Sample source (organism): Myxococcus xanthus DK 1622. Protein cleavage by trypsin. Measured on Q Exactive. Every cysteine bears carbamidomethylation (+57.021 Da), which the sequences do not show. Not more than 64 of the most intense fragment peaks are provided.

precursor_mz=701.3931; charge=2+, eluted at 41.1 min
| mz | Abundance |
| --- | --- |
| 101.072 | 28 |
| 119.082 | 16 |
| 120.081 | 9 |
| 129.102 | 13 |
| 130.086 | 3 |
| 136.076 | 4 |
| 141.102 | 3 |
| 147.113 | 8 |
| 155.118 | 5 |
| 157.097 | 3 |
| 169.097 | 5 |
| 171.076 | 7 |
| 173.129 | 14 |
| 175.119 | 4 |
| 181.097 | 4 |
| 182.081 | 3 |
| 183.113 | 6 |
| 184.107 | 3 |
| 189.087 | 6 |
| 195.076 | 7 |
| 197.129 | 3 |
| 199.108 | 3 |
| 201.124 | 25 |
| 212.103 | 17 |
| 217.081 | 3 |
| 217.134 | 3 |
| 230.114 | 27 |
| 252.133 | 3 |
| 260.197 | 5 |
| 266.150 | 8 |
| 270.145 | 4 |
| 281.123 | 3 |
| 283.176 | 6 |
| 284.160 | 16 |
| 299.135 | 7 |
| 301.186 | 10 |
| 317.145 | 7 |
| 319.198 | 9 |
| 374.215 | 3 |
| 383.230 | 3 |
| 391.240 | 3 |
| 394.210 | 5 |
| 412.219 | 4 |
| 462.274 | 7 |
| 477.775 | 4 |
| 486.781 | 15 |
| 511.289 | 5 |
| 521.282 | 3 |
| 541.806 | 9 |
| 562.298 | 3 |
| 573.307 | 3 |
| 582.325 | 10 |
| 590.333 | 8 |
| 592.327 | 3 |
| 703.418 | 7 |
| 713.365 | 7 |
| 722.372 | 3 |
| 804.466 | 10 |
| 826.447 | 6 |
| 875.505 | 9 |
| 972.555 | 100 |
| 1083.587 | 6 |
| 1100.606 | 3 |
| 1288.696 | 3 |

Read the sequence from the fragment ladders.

A neutral mass of 1400.772 Da follows from the precursor at m/z 701.3931 with charge 2+.

y series, C-terminal end first, starting from the mass of water plus a proton (19.018):
y1 147.113: +128.095 = K
y2 260.197: +113.084 = L/I
y3 391.240: +131.043 = M
y4 462.274: +71.034 = A
y5 590.333: +128.059 = Q
y6 703.418: +113.085 = L/I
y7 804.466: +101.048 = T
y8 875.505: +71.039 = A
y9 972.555: +97.050 = P
y10 1100.606: +128.051 = Q
y12 1288.696: +188.090 = a mass that would fit S + T
Gap from the last y ion to MH+: 113.08 = L/I

Partial sequence: L[188.090]QPATLQAMLK. L = Leu or Ile.

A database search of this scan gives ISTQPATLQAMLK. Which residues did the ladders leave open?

The gap of 188.090 is ST, calculated 188.080.
The peptide's calculated mass is 1400.770 Da.

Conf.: 0.99
Labelled peaks:
- 972.56: y9
- 101.07: imm Q
- 230.11: internal-TQ
- 201.12: b2
- 212.10: internal-TQ-H2O
- 284.16: b3-H2O
- 486.78: y9²⁺
- 173.13: a2
- 129.10: y1-H2O
- 582.33: internal-PATLQA
- 804.47: y7
- 875.51: y8
- 541.81: y10-H2O²⁺
- 147.11: y1
- 590.33: y5
- 703.42: y6
- 171.08: internal-ST-H2O
- 462.27: y4
- 299.14: internal-STQ-H2O
- 317.15: internal-STQ
- 189.09: internal-ST
- 1083.59: y10-NH3
- 183.11: b2-H2O
- 260.20: y2
- 511.29: internal-PATLQ
- 169.10: internal-PA
- 270.15: internal-PAT
- 412.22: b4-H2O
- 477.78: y9-H2O²⁺
- 391.24: y3
- 141.10: internal-PA-CO
- 1288.70: y12
- 252.13: internal-PAT-H2O
- 592.33: y11-H2O²⁺
- 383.23: internal-PATL
- 130.09: y1-NH3
- 573.31: y5-NH3
- 374.22: y3-NH3
- 1100.61: y10